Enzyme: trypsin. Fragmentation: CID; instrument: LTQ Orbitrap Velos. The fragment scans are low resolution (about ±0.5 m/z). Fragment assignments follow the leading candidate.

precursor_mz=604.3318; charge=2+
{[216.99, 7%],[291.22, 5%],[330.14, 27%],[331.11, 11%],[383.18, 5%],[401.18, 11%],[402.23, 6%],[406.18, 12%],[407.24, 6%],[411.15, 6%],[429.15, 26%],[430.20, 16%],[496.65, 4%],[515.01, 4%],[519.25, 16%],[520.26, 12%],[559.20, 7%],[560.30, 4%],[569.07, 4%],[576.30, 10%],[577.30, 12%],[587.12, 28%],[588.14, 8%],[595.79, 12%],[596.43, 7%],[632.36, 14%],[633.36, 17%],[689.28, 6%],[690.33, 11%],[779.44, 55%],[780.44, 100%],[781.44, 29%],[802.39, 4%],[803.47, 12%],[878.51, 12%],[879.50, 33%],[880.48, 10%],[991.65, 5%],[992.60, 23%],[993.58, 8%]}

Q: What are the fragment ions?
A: 779.44 is y7+, 330.14 is b3+, 429.15 is b4+, 519.25 is y5+, 632.36 is y6+, 406.18 is y4+, 878.51 is y8+, 401.18 is a4+, 576.30 is b5+, 216.99 is b2+, 411.15 is b4-H2O+, 689.28 is b6+, 291.22 is y3+, 991.65 is y9+, 802.39 is b7+

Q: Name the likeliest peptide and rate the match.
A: TDLVFLIDGSK
Confidence: confident

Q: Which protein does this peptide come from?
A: Matrilin-1 (MATN1, P21941), residues 274 to 284.

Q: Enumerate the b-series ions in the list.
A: b2, b3, b4, b5, b6 and b7.